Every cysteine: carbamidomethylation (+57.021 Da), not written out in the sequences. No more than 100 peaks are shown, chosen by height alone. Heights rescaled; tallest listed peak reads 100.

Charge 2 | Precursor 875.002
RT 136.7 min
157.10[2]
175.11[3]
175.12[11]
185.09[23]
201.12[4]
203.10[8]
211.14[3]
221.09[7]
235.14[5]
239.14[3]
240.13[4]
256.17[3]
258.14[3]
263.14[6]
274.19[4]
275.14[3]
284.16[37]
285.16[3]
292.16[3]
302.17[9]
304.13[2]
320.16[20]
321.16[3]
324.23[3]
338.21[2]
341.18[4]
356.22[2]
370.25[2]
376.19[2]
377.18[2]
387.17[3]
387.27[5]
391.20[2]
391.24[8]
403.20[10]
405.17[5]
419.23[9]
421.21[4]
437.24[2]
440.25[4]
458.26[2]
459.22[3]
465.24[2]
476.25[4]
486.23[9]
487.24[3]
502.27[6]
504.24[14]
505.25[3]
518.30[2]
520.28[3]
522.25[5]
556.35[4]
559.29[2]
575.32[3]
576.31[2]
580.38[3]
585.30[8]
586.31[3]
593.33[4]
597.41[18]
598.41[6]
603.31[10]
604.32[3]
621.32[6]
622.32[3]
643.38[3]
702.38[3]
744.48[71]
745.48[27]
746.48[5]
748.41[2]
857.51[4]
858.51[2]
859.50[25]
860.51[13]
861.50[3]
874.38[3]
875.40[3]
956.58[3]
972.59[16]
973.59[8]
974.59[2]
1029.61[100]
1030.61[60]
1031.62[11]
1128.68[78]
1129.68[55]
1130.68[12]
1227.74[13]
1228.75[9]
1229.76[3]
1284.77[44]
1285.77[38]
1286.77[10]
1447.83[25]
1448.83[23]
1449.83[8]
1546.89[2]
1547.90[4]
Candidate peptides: {"TTVYGVVGLDFPILVR": "99%"}
Modifications: none; Theoretical neutral mass: 1747.9873 Da; Explained intensity: 87%; Bond coverage: 13 of 15; Protein: Uncharacterized protein (Bd2754, Q6MJM0); Protein's organism: Bdellovibrio bacteriovorus; Order not fixed by the main ion series: P12-I13
Fragment matches:
y1	175.12
y2	274.19
y3	387.27
y5	597.41
y6	744.48
y7	859.50
y8	972.59
y9	1029.61
y10	1128.68
y11	1227.74
y12	1284.77
y13	1447.83
y14	1546.89
b2	203.10
b3	302.17
b4	465.24
b5	522.25
b6	621.32
y3-17	370.25
y5-17	580.38
b2-18	185.09
b3-18	284.16
b5-18	504.24
b6-18	603.31
b7-18	702.38
a2	175.11
a4	437.24
a6	593.33
internal-GV	157.10
internal-TV	201.12
internal-PI	211.14
internal-YG	221.09
internal-VY-28	235.14
internal-GVV	256.17
internal-VY	263.14
internal-VYG	320.16
internal-PIL	324.23
internal-LDF	376.19
internal-VYGV	419.23
internal-TVYG	421.21
b3-18 13C	285.16
internal-VYG 13C	321.16
b5-18 13C	505.25
y5 13C	598.41
b6-18 13C	604.32
b6 13C	622.32
y6 13C	745.48
y6 13C2	746.48
y7 13C	860.51
y7 13C2	861.50
y8 13C	973.59
y8 13C2	974.59
y9 13C	1030.61
y9 13C2	1031.62
y10 13C	1129.68
y10 13C2	1130.68
y11 13C	1228.75
y11 13C2	1229.76
y12 13C	1285.77
y12 13C2	1286.77
y13 13C	1448.83
y13 13C2	1449.83
y14 13C	1547.90

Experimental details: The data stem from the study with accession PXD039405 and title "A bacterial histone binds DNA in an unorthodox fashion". Whole cell extracts or sucrose-gradient fractions digested with LysC/trypsin (iST PreOmics kit); nano-LC C18 with DMSO/formic acid gradients; data-dependent positive mode on Q Exactive (HCD) or LTQ Orbitrap Velos (CID); MaxQuant label-free quantification. The sample: organism: Bdellovibrio bacteriovorus; material: cells; extract: whole cell extract; method: Q Exactive, HCD, 120 min gradient. Protein digestion was performed with trypsin. How were the ions fragmented? By HCD.